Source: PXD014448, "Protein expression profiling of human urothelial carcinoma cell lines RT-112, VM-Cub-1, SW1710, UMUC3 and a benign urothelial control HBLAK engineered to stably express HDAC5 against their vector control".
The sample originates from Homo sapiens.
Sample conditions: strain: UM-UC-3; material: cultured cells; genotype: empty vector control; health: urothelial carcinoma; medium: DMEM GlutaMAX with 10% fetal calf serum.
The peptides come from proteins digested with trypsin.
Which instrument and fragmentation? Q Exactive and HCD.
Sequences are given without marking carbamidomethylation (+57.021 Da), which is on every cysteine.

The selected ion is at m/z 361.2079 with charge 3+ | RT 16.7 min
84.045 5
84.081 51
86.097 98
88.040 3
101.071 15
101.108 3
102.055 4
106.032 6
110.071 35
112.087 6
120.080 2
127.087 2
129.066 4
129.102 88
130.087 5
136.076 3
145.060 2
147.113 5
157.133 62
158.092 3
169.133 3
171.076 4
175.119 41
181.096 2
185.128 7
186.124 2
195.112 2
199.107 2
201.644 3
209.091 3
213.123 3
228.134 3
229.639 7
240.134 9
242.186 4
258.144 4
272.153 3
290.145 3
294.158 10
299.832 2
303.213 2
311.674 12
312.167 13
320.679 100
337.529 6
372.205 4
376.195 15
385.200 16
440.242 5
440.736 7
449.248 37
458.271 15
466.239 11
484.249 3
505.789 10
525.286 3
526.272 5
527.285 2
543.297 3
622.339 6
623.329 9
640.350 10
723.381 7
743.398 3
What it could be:
1) ALKEPPRDR | 0.99
Modified residues: none
Elemental formula: C46H80N16O14
Mass error: -2.0 ppm
Share of listed intensity explained: 71%
Source protein: Large ribosomal subunit protein uL11 (RPL12, P30050)
Species: Homo sapiens
Measured neutral mass: 1080.602 Da
Stretches of unproven order: P6-R7
What each peak is: 320.68 y5^2 | 86.10 Imm-L/I | 157.13 a2 | 84.08 Imm-K-17 | 175.12 y1 | 449.25 y7^2 | 385.20 y6^2 | 376.20 y6-18^2 | 312.17 y5-17^2 | 311.67 y5-18^2 | 466.24 int. PPRD | 640.35 y5 | 505.79 y8^2 | 240.13 int. KE-18 | 623.33 y5-17 | 185.13 b2 | 440.74 y7-17^2 | 622.34 y5-18 | 112.09 Imm-R-17 | 337.53 y8^3 | 526.27 y4-17 | 440.24 y7-18^2 | 84.05 Imm-E-18 | 258.14 int. KE | 102.06 Imm-E | 242.19 int. LK | 272.15 y4^2 | 213.12 b4-17^2 | 88.04 Imm-D | 543.30 y4 | 525.29 y4-18 | 158.09 y1-17 | 290.15 y2 | 101.11 Imm-K | 195.11 int. PP | 299.83 y7^3